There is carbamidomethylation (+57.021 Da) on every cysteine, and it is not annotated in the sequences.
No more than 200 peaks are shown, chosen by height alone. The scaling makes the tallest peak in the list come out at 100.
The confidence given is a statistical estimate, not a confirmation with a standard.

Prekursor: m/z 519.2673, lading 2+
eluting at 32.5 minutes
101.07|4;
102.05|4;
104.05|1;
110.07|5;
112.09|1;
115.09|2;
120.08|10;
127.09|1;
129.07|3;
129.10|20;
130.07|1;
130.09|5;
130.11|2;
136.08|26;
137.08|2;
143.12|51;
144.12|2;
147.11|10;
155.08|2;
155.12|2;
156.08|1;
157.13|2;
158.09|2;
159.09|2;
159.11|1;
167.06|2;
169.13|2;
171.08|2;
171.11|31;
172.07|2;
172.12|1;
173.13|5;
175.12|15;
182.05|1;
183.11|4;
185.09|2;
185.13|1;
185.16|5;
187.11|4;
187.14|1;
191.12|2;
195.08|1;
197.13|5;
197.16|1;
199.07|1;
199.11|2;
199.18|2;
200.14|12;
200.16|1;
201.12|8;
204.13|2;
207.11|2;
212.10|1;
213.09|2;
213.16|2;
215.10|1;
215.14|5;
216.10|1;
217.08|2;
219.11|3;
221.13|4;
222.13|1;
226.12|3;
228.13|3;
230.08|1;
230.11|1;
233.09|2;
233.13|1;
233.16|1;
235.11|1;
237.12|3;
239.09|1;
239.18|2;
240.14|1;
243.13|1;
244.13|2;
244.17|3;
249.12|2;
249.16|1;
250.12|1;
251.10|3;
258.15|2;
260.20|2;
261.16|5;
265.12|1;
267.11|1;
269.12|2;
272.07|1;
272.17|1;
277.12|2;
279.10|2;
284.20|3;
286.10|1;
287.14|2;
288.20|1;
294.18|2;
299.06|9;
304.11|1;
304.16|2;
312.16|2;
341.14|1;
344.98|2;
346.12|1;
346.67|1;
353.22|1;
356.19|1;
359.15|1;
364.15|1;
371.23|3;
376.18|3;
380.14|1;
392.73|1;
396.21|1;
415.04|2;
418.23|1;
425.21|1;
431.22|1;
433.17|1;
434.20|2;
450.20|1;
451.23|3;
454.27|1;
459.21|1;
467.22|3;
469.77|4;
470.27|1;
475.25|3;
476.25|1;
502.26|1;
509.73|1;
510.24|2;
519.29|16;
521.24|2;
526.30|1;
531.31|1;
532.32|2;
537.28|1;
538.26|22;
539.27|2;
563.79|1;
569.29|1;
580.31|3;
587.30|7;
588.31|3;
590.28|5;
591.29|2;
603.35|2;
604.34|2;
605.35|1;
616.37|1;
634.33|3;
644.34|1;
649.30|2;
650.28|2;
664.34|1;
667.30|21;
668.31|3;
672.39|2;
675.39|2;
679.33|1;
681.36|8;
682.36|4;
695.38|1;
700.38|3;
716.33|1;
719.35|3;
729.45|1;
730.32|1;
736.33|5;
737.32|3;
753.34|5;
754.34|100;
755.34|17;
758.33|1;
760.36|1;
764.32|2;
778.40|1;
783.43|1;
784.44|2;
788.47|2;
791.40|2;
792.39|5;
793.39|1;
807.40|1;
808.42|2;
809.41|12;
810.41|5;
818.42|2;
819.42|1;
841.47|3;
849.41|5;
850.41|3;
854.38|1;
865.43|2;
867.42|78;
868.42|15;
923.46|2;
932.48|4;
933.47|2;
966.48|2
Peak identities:
175.12	y1+
304.16	y2+
451.23	y3+
538.26	y4+
667.30	y5+
754.34	y6+
867.42	y7+
966.48	y8+
171.11	b2+
284.20	b3+
371.23	b4+
587.30	b6+
158.09	y1-NH3+
287.14	y2-NH3+
434.20	y3-NH3+
521.24	y4-NH3+
649.30	y5-H2O+
650.28	y5-NH3+
736.33	y6-H2O+
737.32	y6-NH3+
849.41	y7-H2O+
425.21	y7-H2O++
353.22	b4-H2O+
569.29	b6-H2O+
143.12	a2+
173.13	internal-IS-CO
183.11	internal-IS-H2O
185.16	internal-VI-CO
199.07	internal-SE-H2O
201.12	internal-IS
207.11	internal-SF-CO
213.16	internal-VI
217.08	internal-SE
235.11	internal-SF
249.12	internal-FE-CO
277.12	internal-FE
286.10	internal-SES-H2O
304.11	internal-SES
364.15	internal-ESF
102.05	immonium E
112.09	immonium R-NH3
120.08	immonium F
144.12	a2+ iso1
172.12	b2+ iso1
539.27	y4+ iso1
588.31	b6+ iso1
668.31	y5+ iso1
755.34	y6+ iso1
850.41	y7-H2O+ iso1
868.42	y7+ iso1
Best hit: AVISESFER (99%)
Modified residues: none
Calculated mass: 1036.5189 Da
Precursor error: +1.1 ppm
Explained intensity: 55%
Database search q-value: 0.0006
Observed mass: 1036.520 Da
Residues whose order the peaks leave open: none

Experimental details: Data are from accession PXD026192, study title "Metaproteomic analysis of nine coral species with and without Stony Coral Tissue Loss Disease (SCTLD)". Protease: trypsin. The instrument in this experiment was Orbitrap Fusion Lumos.